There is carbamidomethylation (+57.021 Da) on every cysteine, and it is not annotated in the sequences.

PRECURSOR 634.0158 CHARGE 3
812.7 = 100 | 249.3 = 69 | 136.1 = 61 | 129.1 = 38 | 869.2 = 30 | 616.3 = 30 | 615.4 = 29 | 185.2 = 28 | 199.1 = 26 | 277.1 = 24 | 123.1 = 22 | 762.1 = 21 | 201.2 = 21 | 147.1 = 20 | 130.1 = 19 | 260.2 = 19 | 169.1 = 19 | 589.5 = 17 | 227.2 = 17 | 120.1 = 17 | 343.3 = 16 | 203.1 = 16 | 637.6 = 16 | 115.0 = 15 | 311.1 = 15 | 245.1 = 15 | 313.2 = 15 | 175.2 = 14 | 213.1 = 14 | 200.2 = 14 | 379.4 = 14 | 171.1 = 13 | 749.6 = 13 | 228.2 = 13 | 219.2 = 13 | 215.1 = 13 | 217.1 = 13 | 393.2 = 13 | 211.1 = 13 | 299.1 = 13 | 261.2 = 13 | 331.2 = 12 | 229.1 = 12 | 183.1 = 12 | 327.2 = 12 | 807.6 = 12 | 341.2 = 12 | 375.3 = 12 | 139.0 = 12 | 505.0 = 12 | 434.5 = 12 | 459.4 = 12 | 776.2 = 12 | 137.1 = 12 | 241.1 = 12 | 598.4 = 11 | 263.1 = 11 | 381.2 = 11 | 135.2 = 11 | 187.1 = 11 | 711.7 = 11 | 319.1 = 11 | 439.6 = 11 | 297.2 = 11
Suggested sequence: YITTEEKKEIEYLLK
How sure: confident
Modifications: none; Elemental formula: C88H142N18O28; Mass error: +0.8 ppm; Cleavages seen: 6 of 14; From protein: Dihydrolipoyllysine-residue succinyltransferase component of 2-oxoglutarate dehydrogenase complex (sucB, P57389)
Fragment assignments:
y1-18	129.1
immonium Y	136.1
y1	147.1
a2	249.3
y2	260.2
b2	277.1
y11^2	711.7
y12^2	762.1
y13^2	812.7
y14^2	869.2

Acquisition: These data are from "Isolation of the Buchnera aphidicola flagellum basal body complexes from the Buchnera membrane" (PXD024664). Sampled organism(s): Buchnera aphidicola str. APS (Acyrthosiphon pisum). Sample details: strain: APS (symbiont of Acyrthosiphon pisum); material: Buchnera cells isolated from pea aphids; host: Acyrthosiphon pisum line LSR1, 4th instar. The peptides come from proteins digested with trypsin. The instrument in this experiment was Orbitrap Fusion. Fragment masses are of low resolution, good to about 0.5 m/z.